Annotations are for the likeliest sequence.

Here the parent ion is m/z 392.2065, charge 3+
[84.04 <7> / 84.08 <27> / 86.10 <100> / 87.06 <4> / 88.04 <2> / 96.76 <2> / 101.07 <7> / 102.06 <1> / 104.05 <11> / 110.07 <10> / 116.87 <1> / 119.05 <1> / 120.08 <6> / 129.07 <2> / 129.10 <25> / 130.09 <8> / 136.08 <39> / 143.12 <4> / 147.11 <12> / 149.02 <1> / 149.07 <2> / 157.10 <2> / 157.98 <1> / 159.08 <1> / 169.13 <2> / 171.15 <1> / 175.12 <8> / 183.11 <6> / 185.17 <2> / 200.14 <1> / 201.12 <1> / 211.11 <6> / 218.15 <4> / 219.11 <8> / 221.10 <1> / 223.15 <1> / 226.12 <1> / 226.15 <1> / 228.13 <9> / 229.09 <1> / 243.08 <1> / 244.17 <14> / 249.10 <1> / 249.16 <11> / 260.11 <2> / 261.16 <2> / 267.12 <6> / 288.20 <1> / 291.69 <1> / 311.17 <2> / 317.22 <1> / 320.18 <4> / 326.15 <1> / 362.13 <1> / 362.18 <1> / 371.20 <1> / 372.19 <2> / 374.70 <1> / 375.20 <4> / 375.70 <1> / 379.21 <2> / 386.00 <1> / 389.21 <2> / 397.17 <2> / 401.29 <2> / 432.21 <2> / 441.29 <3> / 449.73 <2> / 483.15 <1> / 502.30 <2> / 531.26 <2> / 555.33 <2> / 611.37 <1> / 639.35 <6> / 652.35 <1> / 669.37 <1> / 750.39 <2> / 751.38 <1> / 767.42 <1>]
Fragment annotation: 147.11 -> y1 | 261.16 -> y2 | 389.21 -> y3 | 502.30 -> y4 | 639.35 -> y5 | 320.18 -> y5^2 | 767.42 -> y6 | 449.73 -> y7^2 | 531.26 -> y8^2 | 129.10 -> y1-18 | 130.09 -> y1-17 | 371.20 -> y3-18 | 372.19 -> y3-17 | 750.39 -> y6-17 | 375.70 -> y6-17^2 | 249.16 -> a2 | 260.11 -> internal-MQ | 379.21 -> internal-QHI | 397.17 -> internal-MQH | 84.04 -> imm(Q-17) | 84.08 -> imm(K-17) | 86.10 -> imm(L/I) | 87.06 -> imm(N) | 101.07 -> imm(Q) | 104.05 -> imm(M) | 110.07 -> imm(H) | 136.08 -> imm(Y)
Assignment: LYMQHIQNK (confidence 0.99)
Modifications: none; Elemental formula: C52H83N15O14S; Monoisotopic mass: 1173.5965 Da; Share of listed intensity explained: 69%; From protein: LEM-like domain-containing protein (TRIADDRAFT_52400, B3RIA0); Neutral mass: 1173.598 Da; Order taken from the database: none

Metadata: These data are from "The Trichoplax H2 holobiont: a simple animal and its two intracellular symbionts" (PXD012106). The origin of the sample is Trichoplax sp. H2. Conditions of this sample: material: whole animals. Cleaved with trypsin. MS instrument: Q Exactive | fragmentation: HCD.